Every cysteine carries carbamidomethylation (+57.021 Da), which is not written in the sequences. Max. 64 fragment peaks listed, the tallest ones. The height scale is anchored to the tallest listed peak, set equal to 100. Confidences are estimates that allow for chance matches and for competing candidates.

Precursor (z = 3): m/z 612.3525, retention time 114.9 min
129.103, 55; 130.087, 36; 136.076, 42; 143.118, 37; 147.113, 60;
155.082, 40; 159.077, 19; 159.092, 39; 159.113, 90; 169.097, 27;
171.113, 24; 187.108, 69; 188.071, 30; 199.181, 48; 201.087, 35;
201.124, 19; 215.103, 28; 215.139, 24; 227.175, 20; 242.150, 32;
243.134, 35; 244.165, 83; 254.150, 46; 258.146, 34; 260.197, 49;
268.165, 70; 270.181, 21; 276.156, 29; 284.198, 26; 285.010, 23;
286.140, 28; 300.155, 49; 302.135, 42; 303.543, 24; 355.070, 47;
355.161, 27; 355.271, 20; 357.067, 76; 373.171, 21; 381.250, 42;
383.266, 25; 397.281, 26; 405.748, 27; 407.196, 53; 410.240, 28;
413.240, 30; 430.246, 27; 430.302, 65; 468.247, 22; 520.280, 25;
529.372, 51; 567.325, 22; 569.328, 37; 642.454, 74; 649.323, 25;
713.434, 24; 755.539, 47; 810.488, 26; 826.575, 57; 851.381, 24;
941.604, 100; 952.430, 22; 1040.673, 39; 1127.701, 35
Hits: {"VGNALQLLDTPGILWPK": 0.90}
Monoisotopic mass: 1834.0353 Da
Mass error: +0.2 ppm
Intensity explained: 15%
Neutral mass: 1834.036 Da
Identified fragments:
  129.103 a2
  130.087 y1-NH3
  147.113 y1
  159.092 imm W
  244.165 y2
  405.748 y7 2+
  430.246 y3
  713.434 y6
  810.488 y7
Probable second peptide in the scan: ASLIEAVAETSDELMEK, charge 3, m/z 612.64; its peaks: b2 159.077, y2 276.156, y3 407.196, y4 520.280, y5 649.323, y7 851.381, y8 952.430

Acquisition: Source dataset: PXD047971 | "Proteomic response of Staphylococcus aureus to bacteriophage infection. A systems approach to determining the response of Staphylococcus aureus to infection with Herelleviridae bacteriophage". Sampled organism(s): Staphylococcus aureus. Cells were lysed with lysostaphin and deoxycholate, reduced with TCEP, alkylated with chloroacetamide, precipitated with chloroform-methanol, digested with trypsin and desalted on C18. Analysis was by nanoLC reversed-phase C18 on a Q Exactive HF-X with nano-ESI. Proteins were subjected to digestion with trypsin.